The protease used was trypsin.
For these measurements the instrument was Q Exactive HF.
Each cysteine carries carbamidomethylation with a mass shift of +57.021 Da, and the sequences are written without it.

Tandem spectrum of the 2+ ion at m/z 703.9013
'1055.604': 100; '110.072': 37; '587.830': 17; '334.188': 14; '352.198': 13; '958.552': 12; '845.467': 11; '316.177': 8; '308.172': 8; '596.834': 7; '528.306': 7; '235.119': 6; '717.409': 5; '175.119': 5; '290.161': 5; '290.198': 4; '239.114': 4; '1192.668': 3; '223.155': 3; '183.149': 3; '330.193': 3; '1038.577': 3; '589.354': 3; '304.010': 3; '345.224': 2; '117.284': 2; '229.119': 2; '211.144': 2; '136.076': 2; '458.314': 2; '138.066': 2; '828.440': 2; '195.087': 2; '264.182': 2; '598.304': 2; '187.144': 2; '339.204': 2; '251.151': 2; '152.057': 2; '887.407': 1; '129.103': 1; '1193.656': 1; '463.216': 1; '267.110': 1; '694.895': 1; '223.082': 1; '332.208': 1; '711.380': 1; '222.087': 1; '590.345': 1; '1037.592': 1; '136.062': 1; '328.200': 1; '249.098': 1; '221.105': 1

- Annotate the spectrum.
  imm(H) 110.072, y1 175.119, int(PL-CO) 183.149, a2 187.144, int(PL) 211.144, int(TH-H2O) 221.105, int(HP) 235.119, int(TH) 239.114, y3-NH3 328.200, b3-H2O 334.188, int(PLQ) 339.204, y3 345.224, b3 352.198, y4 458.314, y9(2+) 528.306, y5 589.354, y10(2+) 596.834, int(PLQQM) 598.304, p-H2O(2+) 694.895, y6 717.409, y7-NH3 828.440, y7 845.467, y8 958.552, y9-NH3 1038.577, y9 1055.604, y10 1192.668

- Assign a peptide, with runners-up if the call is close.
  LTHPLQQMLGLR (99%)

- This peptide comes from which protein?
  Pyruvate flavodoxin oxidoreductase subunit alpha (porA, A0AAI8MHN1), residues 388 to 399.

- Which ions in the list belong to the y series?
  y1, y3, y4, y5, y6, y7, y8, y9 and y10.

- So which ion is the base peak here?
  Identity of m/z 1055.604: y9 - the last 9 residues (PLQQMLGLR), charge 1+.

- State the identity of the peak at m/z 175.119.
  m/z 175.119 is y1: the last residue (R), charge 1+.